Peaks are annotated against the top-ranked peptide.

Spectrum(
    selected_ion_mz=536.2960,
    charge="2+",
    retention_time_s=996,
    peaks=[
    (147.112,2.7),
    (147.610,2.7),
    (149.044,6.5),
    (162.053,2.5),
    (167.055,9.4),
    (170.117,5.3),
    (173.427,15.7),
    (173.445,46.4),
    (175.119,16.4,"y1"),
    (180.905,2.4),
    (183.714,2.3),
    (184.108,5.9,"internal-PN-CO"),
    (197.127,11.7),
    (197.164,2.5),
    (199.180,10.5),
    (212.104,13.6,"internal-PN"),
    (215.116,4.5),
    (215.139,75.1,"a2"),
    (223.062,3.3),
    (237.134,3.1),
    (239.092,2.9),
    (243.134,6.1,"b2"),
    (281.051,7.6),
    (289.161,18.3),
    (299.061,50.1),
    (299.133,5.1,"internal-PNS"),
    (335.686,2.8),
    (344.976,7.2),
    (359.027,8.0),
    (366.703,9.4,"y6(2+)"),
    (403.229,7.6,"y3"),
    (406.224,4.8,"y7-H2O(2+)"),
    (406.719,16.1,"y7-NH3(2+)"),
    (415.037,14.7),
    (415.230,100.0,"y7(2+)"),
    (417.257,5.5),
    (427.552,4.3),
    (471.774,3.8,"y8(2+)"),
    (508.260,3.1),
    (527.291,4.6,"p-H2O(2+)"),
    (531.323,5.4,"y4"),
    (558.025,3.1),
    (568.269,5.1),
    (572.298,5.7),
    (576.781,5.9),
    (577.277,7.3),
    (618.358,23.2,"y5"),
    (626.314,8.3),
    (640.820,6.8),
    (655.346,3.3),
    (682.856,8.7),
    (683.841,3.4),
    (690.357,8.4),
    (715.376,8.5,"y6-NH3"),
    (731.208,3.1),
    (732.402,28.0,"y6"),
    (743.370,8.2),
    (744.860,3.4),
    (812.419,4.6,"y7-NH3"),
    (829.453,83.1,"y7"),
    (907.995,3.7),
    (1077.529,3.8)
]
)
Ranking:
#1 EIPNSKVER (confidence 99%)
Modifications: none
Chemical formula: C45H78N14O16
Mass error: +5.1 ppm
Matched intensity: 55%
Backbone bonds with an ion: 7 of 8
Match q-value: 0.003
Protein: Glycosyltransferase (CD630_02400, Q18CX6)
Position in protein: 381-389
Residues whose order the peaks leave open: V7-E8

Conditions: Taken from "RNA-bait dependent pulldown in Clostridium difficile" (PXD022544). In terms of species, the sample is from Clostridioides difficile 630. The sample: strain: 630; material: cell lysate; extract: RNA-bait pull-down eluate (streptavidin beads). Enzyme used for proteolysis: trypsin. Measured on Orbitrap Fusion (HCD).